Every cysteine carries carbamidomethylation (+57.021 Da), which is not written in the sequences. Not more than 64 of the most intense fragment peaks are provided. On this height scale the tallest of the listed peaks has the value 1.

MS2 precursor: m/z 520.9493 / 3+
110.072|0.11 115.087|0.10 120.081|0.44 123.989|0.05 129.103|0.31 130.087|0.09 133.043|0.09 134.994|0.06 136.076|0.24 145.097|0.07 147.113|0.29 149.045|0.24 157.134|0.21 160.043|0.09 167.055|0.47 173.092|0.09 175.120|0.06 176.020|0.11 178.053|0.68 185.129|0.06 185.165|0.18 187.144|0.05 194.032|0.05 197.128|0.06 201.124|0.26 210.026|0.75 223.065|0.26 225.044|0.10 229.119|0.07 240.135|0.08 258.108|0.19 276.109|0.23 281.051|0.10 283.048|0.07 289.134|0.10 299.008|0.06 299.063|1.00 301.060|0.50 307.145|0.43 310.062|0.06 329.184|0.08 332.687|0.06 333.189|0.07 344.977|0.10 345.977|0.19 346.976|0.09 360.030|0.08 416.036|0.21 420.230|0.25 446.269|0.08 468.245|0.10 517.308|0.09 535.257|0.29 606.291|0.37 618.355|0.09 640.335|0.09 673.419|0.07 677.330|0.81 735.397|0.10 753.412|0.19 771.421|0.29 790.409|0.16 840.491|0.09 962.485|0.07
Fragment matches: y1 (147.113), y2 (307.145), y3 (420.230), y4 (535.257), y5 (606.291), y6 (677.330), y7 (790.409), y9 (962.485), b7 (771.421), y1-H2O (129.103), y1-NH3 (130.087), y2-H2O (289.134), b2-H2O (240.135), b4-H2O (468.245), b7-H2O (753.412), internal AAD (258.108), C(cam) immonium (133.043)
Ranking:
1) EKDILTAIAADLCK - 99%
PTMs: only the fixed ones | Molecular formula: C67H117N17O23S | Calculated monoisotopic mass: 1559.8229 Da | Precursor error: +2.0 ppm | Matched intensity: 33% | Bonds covered: 8 of 13 | Protein: Aldehyde dehydrogenase family 3 member A2 (ALDH3A2, P51648) | Protein positions: 38-51 | Order taken from the database: E1-L5, T6-A7

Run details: Organisms in this study: Homo sapiens and Mus musculus. The sample: material: iPSC-derived cardiomyocytes; time: day 39 of differentiation; extract: mitochondria-enriched protein extract. Enzymatic digestion was performed using trypsin. The mass spectrometer used for acquisition was Q Exactive.